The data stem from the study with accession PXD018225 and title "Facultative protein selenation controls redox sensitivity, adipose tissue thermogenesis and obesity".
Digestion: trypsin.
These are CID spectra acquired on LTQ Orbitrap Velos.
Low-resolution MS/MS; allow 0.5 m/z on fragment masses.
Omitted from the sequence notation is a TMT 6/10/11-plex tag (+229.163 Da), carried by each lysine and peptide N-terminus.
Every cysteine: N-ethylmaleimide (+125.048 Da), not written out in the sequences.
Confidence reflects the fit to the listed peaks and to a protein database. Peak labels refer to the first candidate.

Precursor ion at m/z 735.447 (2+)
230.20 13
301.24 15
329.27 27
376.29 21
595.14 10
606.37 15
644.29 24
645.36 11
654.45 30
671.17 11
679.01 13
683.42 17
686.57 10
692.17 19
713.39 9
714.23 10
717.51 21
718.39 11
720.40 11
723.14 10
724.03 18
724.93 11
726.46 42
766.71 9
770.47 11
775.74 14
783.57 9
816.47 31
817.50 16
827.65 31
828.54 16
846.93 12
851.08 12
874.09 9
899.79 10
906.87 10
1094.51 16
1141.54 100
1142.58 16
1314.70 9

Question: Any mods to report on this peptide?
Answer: No reportable modification.

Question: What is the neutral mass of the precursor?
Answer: 1468.879 Da, i.e. (m/z − 1.00728) × 2.

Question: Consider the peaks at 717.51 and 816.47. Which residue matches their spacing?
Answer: Observed difference: 98.96. Matching residue: valine (V). Residue mass: 99.07.

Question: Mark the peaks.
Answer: 376.29 y1, 717.51 y3, 816.47 y4, 1141.54 y7, 329.27 b1, 654.45 b4, 1094.51 b7, 301.24 a1, 726.46 parent-H2O²⁺, 718.39 y3 M+1, 817.50 y4 M+1, 1142.58 y7 M+1

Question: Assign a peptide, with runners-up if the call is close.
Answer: VPLDVCLK - good

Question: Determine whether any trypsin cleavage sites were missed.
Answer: Zero.

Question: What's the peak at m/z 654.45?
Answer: m/z 654.45 represents b4, namely the first 4 residues (VPLD), charge 1+.

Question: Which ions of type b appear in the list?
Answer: b1, b4 and b7.